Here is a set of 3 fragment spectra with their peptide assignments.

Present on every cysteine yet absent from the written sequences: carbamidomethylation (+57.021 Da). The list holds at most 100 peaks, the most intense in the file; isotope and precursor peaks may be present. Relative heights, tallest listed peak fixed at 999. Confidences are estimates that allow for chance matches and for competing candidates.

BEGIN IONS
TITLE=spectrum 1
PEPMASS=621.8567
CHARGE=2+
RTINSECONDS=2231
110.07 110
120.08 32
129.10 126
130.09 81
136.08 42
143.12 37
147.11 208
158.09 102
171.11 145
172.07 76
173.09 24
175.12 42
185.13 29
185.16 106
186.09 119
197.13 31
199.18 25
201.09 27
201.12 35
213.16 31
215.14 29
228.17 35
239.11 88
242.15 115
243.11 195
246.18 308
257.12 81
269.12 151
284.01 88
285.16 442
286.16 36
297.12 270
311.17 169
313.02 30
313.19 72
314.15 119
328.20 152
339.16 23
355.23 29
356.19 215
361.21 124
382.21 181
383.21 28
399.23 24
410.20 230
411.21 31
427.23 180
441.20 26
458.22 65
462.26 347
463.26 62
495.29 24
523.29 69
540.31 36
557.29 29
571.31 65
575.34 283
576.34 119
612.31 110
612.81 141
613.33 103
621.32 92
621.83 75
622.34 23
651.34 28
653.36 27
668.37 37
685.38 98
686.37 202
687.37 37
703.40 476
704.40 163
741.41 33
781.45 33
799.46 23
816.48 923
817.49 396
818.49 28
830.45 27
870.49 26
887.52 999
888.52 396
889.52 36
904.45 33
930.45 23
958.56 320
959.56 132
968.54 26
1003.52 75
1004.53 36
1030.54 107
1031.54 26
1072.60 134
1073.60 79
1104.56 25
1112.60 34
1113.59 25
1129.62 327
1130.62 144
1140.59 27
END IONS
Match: LGNAALQITDVK [99%]
Fragment ions:
129.10,y1-18
130.09,y1-17
143.12,a2
147.11,y1
158.09,int. NA-28
171.11,b2
172.07,int. GN
185.13,int. AL
186.09,int. NA
197.13,int. IT-18
215.14,int. IT
228.17,y2-18
242.15,int. LQ
243.11,int. GNA
246.18,y2
257.12,int. NAA
285.16,b3
286.16,b3 M+1
313.19,int. ALQ
314.15,int. GNAA
328.20,a4
339.16,b4-17
355.23,int. LQI
356.19,b4
361.21,y3
399.23,a5
410.20,b5-17
411.21,b5-17 M+1
427.23,b5
458.22,int. QITD
462.26,y4
463.26,y4 M+1
523.29,b6-17
540.31,b6
575.34,y5
576.34,y5 M+1
651.34,b7-17
668.37,b7
685.38,y6-18
686.37,y6-17
687.37,y6-17 M+1
703.40,y6
704.40,y6 M+1
781.45,b8
799.46,y7-17
816.48,y7
817.49,y7 M+1
818.49,y7 M+2
870.49,y8-17
887.52,y8
888.52,y8 M+1
958.56,y9
959.56,y9 M+1
1072.60,y10
1073.60,y10 M+1
1112.60,y11-17
1113.59,y11-17 M+1
1129.62,y11
1130.62,y11 M+1

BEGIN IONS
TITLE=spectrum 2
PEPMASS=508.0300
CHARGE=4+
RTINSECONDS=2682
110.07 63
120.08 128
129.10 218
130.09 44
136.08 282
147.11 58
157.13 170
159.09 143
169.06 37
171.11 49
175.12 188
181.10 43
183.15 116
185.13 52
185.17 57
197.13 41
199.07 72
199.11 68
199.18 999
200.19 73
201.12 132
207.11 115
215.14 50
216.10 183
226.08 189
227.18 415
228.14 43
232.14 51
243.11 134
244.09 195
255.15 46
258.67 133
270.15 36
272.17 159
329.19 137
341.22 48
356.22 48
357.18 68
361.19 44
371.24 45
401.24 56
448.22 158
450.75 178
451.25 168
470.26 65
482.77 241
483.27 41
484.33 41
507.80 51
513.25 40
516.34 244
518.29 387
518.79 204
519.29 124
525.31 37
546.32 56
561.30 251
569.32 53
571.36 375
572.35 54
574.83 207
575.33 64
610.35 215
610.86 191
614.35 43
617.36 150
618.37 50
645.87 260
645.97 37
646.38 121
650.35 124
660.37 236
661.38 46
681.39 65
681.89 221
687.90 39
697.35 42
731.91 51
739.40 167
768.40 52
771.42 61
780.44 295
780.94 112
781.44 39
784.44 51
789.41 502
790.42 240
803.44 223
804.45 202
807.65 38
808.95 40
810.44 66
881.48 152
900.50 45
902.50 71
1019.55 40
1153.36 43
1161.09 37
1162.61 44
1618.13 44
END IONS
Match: IINEPTAAAIAYGLDRRGAG [90%]
Fragment ions:
136.08,immonium Y
199.18,a2
200.19,a2 M+1
227.18,b2
270.15,int. PTA
341.22,b3
357.18,int. INE
470.26,b4
525.31,int. PTAAAI
650.35,b6-18
739.40,b7
771.42,y16-18^2+
810.44,b8
881.48,b9

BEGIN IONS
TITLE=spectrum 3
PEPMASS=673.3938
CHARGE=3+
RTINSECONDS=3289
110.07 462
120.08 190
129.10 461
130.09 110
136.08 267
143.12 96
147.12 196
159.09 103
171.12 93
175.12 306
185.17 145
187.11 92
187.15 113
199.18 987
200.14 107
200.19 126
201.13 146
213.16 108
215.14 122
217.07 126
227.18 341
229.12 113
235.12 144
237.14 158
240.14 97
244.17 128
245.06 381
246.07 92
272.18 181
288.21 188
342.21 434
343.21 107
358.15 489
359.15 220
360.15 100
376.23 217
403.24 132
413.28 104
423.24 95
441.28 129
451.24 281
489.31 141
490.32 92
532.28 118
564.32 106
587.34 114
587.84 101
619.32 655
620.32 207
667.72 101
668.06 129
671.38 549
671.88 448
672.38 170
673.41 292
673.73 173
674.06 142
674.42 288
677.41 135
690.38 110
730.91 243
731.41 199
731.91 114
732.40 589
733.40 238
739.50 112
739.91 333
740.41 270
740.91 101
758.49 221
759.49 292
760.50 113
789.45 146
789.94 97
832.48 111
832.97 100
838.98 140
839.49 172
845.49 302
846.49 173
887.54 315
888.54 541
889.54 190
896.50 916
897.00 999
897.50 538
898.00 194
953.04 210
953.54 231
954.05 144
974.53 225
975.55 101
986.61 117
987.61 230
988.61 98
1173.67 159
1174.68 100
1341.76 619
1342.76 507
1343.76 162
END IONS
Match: LLDVVHPAAKTLVDIAKSQ [99%]
Fragment ions:
110.07,immonium H
199.18,a2
200.19,a2 M+1
227.18,b2
342.21,b3
343.21,b3 M+1
423.24,b8^2+
441.28,b4
564.32,b11-18^2+
587.34,y11^2+
587.84,y11^2+ M+1
667.72,p-17^3+
668.06,p-17^3+ M+1
671.38,y13^2+
671.88,y13^2+ M+1
672.38,y13^2+ M+2
677.41,b6
730.91,y14-18^2+
731.41,y14-18^2+ M+1
731.91,y14-18^2+ M+2
739.91,y14^2+
789.45,y15^2+
838.98,y16^2+
839.49,y16^2+ M+1
845.49,b8
846.49,b8 M+1
896.50,y17^2+
897.00,y17^2+ M+1
897.50,y17^2+ M+2
898.00,y17^2+ M+3
953.04,y18^2+
953.54,y18^2+ M+1
954.05,y18^2+ M+2
974.53,y9
975.55,y9 M+1
1173.67,y11
1174.68,y11 M+1
1341.76,y13
1342.76,y13 M+1
1343.76,y13 M+2

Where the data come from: Sample species: Homo sapiens. Dissociation method: HCD.